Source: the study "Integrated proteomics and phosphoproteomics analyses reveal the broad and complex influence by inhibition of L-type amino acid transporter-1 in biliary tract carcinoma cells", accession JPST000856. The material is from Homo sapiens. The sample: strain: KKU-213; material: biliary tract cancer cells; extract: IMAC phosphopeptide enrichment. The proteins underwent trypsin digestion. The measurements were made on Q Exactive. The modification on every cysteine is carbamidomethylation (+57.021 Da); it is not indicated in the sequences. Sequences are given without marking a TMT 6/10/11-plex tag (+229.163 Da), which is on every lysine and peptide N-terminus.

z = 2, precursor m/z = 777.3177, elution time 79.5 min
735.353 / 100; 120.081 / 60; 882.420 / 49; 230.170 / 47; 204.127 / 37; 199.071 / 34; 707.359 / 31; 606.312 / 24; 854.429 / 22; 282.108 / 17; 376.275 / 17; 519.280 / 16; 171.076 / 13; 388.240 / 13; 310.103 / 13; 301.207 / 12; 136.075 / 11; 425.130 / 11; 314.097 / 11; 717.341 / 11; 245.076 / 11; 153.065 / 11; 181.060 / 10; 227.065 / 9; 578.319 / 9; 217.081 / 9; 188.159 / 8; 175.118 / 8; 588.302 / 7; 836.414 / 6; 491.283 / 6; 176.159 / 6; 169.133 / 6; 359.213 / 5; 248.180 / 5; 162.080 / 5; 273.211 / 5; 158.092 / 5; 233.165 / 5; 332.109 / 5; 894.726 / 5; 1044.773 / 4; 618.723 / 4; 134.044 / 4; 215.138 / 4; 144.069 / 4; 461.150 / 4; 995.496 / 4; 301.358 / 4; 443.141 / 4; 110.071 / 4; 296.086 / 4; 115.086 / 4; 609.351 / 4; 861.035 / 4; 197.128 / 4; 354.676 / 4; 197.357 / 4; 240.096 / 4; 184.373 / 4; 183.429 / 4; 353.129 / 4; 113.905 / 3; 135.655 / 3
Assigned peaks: 134.044 (y(1) +D), 301.207 (b(1) +A), 388.240 (b(2) +S), 519.280 (b(3) +M), 606.312 (b(4) +S), 735.353 (b(5) +E), 882.420 (b(6) +F), 995.496 (b(7) +L), 245.076 (y(2)-H2O), 332.109 (y(3)-H3PO4), 461.150 (y(4)-H3PO4), 588.302 (b(4)-H2O), 717.341 (b(5)-H2O), 273.211 (a(1)), 491.283 (a(3)), 578.319 (a(4)), 707.359 (a(5)), 854.429 (a(6)), 199.071 (internal SE-H2O), 217.081 (internal SE), 120.081 (immonium F), 230.170 (intact tag)
Ranked matches:
  ASMSEFLES(ph)ED [almost certain, 99%]
Modifications: phosphorylation on S9; Chemical formula: C59[13C]4H98N12[15N]O28PS; Calculated monoisotopic mass: 1552.6207 Da; Mass error: +0.1 ppm; Intensity explained: 62%; Bond coverage: 8 of 10; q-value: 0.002; Residues whose order the peaks leave open: E8-E10